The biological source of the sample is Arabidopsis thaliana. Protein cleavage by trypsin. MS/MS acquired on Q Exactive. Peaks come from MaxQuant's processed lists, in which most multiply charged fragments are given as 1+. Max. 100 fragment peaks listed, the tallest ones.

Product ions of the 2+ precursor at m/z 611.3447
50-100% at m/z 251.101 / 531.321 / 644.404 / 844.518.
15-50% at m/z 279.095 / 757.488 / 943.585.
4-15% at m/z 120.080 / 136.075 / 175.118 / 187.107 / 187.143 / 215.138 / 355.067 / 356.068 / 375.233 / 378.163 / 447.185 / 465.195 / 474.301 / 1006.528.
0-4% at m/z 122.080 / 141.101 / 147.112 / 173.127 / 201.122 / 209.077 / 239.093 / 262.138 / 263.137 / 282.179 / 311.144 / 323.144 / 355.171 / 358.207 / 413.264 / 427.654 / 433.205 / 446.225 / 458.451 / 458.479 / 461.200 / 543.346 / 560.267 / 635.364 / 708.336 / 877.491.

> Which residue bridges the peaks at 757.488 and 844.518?
The residue mass of serine (S) is 87.032, which matches the gap of 87.030.

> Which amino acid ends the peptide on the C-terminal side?
Arginine, i.e. R.

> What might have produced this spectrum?
DYVSLLGVSLR (confidence 99%)

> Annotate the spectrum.
175.12 (y1 +R); 375.23 (y3 +SL); 474.30 (y4 +V); 531.32 (y5 +G); 644.40 (y6 +L); 757.49 (y7 +L); 844.52 (y8 +S); 943.59 (y9 +V); 279.10 (b2 +DY); 378.16 (b3 +V); 465.20 (b4 +S); 358.21 (y3-NH3); 447.19 (b4-H2O); 560.27 (b5-H2O); 251.10 (a2); 173.13 (internal-SL-CO); 187.11 (internal-VS); 201.12 (internal-SL); 263.14 (internal-YV); 136.08 (imm(Y))

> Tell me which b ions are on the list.
b2, b3 and b4.

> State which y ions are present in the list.
y1, y3, y4, y5, y6, y7, y8 and y9.